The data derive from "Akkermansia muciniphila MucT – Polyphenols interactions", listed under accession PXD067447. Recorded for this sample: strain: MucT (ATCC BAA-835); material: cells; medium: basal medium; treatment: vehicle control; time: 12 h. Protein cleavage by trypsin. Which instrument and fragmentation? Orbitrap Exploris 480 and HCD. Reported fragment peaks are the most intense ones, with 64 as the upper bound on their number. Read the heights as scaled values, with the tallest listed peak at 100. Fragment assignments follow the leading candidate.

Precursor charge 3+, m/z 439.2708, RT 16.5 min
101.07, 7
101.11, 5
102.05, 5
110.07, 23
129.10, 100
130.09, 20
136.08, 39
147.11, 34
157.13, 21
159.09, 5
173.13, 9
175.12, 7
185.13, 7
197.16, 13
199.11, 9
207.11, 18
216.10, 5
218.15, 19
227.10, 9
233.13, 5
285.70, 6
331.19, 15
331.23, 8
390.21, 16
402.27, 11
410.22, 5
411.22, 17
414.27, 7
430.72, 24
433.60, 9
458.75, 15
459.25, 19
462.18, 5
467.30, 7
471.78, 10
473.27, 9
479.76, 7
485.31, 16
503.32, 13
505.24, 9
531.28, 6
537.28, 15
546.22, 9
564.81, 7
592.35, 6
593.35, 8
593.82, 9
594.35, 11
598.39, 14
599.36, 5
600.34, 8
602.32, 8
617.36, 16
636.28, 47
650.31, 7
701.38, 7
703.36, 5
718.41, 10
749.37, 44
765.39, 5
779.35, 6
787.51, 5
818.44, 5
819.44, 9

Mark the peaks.
- y_1+ +K, 147.11
- y_2+ +A, 218.15
- y_3+ +I, 331.23
- y_4+ +A, 402.27
- y_5+ +T, 503.32
- y_6+ +N, 617.36
- y_7+ +T, 718.41
- b_2+ +AL, 185.13
- b_4+ +KT, 414.27
- b_5+ +A, 485.31
- b_6+ +L, 598.39
- y_1-H2O+, 129.10
- y_1-NH3+, 130.09
- y_6-NH3+, 600.34
- y_7-NH3+, 701.38
- b_5-H2O+, 467.30
- a_2+, 157.13
- prec-NH3+++, 433.60
- Imm-K, 101.11

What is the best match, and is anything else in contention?
ALKTALTNTAIAK (confidence 99%)

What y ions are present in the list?
y1, y2, y3, y4, y5, y6 and y7.

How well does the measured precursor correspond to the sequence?
Error in ppm: +2.6 (calculated m/z 439.2696).

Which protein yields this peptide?
GatB/YqeY domain protein (Amuc_0067, B2ULC3), residues 36 to 48.